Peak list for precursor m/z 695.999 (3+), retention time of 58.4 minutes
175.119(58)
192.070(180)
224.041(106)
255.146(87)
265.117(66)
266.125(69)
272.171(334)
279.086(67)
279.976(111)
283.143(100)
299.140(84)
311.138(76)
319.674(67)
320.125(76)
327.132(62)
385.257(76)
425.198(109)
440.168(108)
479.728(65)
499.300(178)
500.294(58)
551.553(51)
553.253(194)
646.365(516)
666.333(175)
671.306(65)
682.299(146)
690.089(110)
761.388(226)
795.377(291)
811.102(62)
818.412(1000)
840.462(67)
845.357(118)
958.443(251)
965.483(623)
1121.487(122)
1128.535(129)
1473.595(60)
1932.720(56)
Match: IC(pam)HQIEYYFGDFNLPR (0.99)
Mods: propionamide on C2; Formula: C97H136N24O26S; Share of listed intensity explained: 78%; Protein: Lupus La protein homolog (Ssb, P32067); Protein's organism: Mus musculus; Order taken from the database: I1-H3
Ion assignments: y1 (175.12), y2 (272.17), y3 (385.26), y4 (499.30), y5 (646.37), y6 (761.39), y7 (818.41), y8 (965.48), y9 (1128.54), b3 (425.20), b4 (553.25), b5 (666.33), b6 (795.38), b7 (958.44), b7 2+ (479.73), b8 (1121.49), y2-NH3 (255.15), int. HQ (266.13), int. YF-CO (283.14), int. YY-CO (299.14), int. YF (311.14), int. FGD (320.13), int. YY (327.13), int. C(pam)HQ (440.17)

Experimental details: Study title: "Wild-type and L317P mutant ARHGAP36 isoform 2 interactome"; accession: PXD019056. The sample originates from Mus musculus. Sample details: strain: NIH-3T3; material: fibroblast cells; treatment: retroviral transduction of ARHGAP36-LAP; time: 24 hours after transduction; medium: DMEM with 10% calf serum; extract: LAP tandem affinity purification (anti-GFP and S-protein beads), on-bead digest. The protein sample was treated with trypsin for digestion.